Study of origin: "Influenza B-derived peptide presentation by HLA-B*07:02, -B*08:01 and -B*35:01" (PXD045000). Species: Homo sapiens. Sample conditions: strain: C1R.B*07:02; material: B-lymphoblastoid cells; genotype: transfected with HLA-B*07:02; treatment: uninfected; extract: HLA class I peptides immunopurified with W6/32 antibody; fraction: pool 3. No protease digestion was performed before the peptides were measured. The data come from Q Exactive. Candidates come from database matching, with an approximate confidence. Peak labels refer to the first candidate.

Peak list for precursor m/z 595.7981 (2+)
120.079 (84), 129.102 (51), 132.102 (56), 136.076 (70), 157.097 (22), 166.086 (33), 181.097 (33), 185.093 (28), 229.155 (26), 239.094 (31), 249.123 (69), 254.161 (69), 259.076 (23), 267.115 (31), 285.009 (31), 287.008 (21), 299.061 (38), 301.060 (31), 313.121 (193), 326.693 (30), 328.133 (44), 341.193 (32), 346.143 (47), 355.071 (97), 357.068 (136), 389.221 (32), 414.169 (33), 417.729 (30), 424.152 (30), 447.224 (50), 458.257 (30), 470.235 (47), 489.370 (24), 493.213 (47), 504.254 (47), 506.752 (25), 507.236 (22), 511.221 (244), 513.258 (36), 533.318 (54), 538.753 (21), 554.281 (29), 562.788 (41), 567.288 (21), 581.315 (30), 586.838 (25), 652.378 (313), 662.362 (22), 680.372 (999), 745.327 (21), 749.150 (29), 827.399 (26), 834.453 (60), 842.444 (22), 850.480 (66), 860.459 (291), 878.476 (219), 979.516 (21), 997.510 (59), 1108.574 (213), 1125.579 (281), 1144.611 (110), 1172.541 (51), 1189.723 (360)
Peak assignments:
166.086 → y(1)+
313.121 → y(2)+
414.169 → y(3)+
511.221 → y(4)+
185.093 → b(2)+
341.193 → b(3)+
470.235 → b(4)+
567.288 → b(5)+
680.372 → b(6)+
389.221 → b(7)++
878.476 → b(8)+
513.258 → b(9)++
249.123 → y(2)-CH4SO+
447.224 → y(4)-CH4SO+
493.213 → y(4)-H2O+
662.362 → b(6)-H2O+
860.459 → b(8)-H2O+
504.254 → b(9)-H2O++
157.097 → a(2)+
652.378 → a(6)+
850.480 → a(8)+
254.161 → PR internal
328.133 → PTM[Oxidation]-H2O internal
346.143 → PTM[Oxidation] internal
120.079 → immonium F
Sequence: SPREPLPTM[Oxidation]F
How sure: very strong
Alternatives: none
Mods: oxidation on M9; Chemical formula: C53H83N13O16S; Mass error: +1.3 ppm; Matched intensity: 57%; Backbone bonds with an ion: 8 of 9; Protein's organism: Homo sapiens; Observed mass: 1189.582 Da; Residues whose order the peaks leave open: S1-P2